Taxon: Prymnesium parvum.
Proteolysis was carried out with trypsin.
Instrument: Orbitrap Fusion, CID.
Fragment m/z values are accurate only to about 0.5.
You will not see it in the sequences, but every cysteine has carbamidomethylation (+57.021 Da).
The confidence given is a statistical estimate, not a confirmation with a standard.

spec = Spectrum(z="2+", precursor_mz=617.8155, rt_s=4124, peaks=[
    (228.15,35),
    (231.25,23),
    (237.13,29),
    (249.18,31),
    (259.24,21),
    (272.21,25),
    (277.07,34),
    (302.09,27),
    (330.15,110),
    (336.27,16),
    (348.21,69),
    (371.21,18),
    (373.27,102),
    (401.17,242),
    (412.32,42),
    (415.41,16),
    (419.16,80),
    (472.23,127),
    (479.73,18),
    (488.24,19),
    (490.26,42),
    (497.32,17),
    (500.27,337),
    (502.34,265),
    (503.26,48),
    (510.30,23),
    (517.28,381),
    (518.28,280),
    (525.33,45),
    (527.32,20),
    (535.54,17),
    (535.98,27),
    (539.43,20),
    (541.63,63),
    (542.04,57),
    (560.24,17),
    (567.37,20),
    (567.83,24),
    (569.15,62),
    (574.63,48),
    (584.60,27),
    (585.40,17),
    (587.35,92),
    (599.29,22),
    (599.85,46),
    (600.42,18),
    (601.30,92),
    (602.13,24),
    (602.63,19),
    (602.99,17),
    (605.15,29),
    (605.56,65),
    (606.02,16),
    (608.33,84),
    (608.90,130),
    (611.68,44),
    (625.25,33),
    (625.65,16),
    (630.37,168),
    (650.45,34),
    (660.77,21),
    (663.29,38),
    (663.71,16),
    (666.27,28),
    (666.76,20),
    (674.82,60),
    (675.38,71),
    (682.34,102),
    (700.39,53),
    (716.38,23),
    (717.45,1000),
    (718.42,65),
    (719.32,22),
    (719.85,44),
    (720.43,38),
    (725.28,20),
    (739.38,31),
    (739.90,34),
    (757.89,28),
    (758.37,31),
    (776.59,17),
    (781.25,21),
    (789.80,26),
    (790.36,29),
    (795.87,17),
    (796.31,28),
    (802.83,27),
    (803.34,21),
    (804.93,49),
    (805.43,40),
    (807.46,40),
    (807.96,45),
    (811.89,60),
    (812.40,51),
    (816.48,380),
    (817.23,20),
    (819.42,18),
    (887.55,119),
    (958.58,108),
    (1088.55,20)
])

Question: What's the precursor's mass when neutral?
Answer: By the relation M = (m/z − 1.00728) × 2, M is 1233.616 Da.

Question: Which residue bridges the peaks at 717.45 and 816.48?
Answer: The spacing comes out at 99.03. That corresponds to valine (V), residue mass 99.07.

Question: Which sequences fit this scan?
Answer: EFAAVSLPSGEK - very high, 99%

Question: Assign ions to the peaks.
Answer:
a(2)	249.18
b(2)	277.07
b(3)-H2O	330.15
b(3)	348.21
b(4)-H2O	401.17
b(4)	419.16
a(5)	490.26
b(5)-H2O	500.27
y(5)	517.28
b(5)	518.28
b(6)-H2O	587.35
precursor-H2O²⁺	608.90
y(6)	630.37
y(7)	717.45
b(7)	718.42
b(7)+i	719.32
y(8)	816.48
y(9)	887.55
y(10)	958.58
b(11)	1088.55

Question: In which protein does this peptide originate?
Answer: F-actin-capping protein subunit alpha (AB1Y20_008892, A0AB34K013), residues 60 to 71.

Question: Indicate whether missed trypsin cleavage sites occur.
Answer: No.

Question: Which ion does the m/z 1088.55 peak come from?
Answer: You are looking at b(11) at m/z 1088.55, which corresponds to the first 11 residues (EFAAVSLPSGE), charge 1+.

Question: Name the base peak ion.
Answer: Assignment for m/z 717.45: y(7), i.e. the last 7 residues (SLPSGEK), charge 1+.